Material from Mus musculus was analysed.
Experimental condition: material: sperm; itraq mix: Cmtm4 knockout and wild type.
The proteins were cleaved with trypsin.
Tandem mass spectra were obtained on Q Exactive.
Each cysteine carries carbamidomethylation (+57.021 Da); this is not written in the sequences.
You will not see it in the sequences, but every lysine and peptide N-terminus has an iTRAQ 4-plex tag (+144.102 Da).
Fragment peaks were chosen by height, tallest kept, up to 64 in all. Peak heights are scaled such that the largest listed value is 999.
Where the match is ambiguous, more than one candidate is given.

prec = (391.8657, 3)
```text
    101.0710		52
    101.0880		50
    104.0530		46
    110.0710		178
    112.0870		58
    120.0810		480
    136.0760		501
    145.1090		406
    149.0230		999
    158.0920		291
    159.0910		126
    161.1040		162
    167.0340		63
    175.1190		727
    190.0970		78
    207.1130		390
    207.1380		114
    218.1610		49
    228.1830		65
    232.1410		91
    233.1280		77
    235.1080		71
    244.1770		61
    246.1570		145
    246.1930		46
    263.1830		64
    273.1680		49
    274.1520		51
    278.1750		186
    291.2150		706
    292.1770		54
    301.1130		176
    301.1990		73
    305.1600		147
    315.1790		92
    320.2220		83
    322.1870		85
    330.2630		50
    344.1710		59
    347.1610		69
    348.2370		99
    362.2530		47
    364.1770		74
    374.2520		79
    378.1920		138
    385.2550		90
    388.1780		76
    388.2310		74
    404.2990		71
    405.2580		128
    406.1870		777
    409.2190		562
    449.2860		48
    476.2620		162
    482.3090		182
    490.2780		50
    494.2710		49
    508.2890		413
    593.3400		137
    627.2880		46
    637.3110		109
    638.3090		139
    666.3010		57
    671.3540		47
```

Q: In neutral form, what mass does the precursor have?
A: A neutral mass of 1172.575 Da follows from (m/z − 1.00728) × 3.

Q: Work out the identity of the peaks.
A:
175.1190: y1 +R
322.1870: y2 +F
409.2190: y3 +S
508.2890: y4 +V
671.3540: y5 +Y
246.1570: b1 +T
406.1870: b2 +C
666.3010: b4 +PY
158.0920: y1-NH3
305.1600: y2-NH3
490.2780: y4-H2O
388.1780: b2-H2O
218.1610: a1
378.1920: a2
638.3090: a4
207.1130: internal SF-CO
235.1080: internal SF
112.0870: imm. R-NH3
120.0810: imm. F
136.0760: imm. Y
145.1090: whole tag

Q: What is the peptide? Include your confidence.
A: TCPYVSFR (secure)

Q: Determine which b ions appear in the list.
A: b1, b2 and b4.

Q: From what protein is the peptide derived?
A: Prostaglandin G/H synthase 1 (Ptgs1, P22437), residues 576 to 583.

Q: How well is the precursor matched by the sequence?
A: The theoretical m/z is 391.8663, which gives an error of -1.5 ppm.

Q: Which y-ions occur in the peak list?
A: y1, y2, y3, y4 and y5.